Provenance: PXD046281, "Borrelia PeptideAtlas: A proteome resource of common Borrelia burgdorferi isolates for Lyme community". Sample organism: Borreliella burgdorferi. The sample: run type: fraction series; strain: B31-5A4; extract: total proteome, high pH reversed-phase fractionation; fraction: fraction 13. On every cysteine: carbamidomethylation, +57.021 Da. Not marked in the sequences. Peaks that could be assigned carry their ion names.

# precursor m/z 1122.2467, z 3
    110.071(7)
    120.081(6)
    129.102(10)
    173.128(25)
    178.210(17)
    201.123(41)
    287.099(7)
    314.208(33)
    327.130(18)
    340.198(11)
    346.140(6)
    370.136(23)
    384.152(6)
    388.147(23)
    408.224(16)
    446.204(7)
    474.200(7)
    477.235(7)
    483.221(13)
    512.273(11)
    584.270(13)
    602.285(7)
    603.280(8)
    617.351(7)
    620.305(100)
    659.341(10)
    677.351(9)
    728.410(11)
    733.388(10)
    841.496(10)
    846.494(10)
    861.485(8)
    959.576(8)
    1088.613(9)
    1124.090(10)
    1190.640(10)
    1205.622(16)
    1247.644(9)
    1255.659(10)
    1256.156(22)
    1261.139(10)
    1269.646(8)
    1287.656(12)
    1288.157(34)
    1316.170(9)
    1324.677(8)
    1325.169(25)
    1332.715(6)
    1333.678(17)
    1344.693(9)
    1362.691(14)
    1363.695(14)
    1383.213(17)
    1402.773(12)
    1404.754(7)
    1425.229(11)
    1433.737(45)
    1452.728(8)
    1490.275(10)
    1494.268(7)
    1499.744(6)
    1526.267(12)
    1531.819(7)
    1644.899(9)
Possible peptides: not identified
Observed mass: 3363.718 Da